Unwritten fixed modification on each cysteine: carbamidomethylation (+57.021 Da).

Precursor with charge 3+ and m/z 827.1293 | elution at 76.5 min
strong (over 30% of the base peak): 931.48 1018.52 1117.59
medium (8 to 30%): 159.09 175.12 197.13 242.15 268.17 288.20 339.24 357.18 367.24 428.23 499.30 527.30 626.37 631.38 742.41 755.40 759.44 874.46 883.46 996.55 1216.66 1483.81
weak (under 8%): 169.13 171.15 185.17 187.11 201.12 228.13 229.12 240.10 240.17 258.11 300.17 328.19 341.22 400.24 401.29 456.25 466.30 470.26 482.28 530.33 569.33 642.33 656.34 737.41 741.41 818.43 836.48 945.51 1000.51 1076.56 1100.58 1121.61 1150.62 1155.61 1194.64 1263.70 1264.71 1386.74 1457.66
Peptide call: GALWVVEQIPGLVVSGDQTEILR (near certain)
Modified residues: none | Formula: C112H183N29O34 | Monoisotopic mass: 2478.3482 Da | Mass error: +7.2 ppm | Bond coverage: 19 of 22 | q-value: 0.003 | Measured neutral mass: 2478.366 Da | Residues whose order the peaks leave open: G1-L3, P10-G11
Fragment annotation: 175.12 (y1), 288.20 (y2), 401.29 (y3), 530.33 (y4), 631.38 (y5), 759.44 (y6), 874.46 (y7), 931.48 (y8), 1018.52 (y9), 1117.59 (y10), 1216.66 (y11), 1483.81 (y14), 742.41 (y14^2), 242.15 (b3), 428.23 (b4), 527.30 (b5), 626.37 (b6), 755.40 (b7), 883.46 (b8), 996.55 (b9), 1150.62 (b11), 1263.70 (b12), 1000.51 (y9-18), 400.24 (a4), 499.30 (a5), 187.11 (int. VS), 201.12 (int. VE-28), 229.12 (int. VE), 240.10 (int. EQ-18), 258.11 (int. EQ), 268.17 (int. IPG), 300.17 (int. LW), 328.19 (int. VVE), 357.18 (int. VEQ), 367.24 (int. PGLV), 456.25 (int. VVEQ), 466.30 (int. PGLVV), 470.26 (int. VEQI), 159.09 (Imm-W), 1264.71 (b12 isotope)

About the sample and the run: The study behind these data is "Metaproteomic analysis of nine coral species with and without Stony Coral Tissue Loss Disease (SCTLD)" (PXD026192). The sample: organism: Diploria labyrinthiformis; material: coral nubbin (tissue with skeleton). Proteolytic enzyme: trypsin. Data acquired on Orbitrap Fusion Lumos.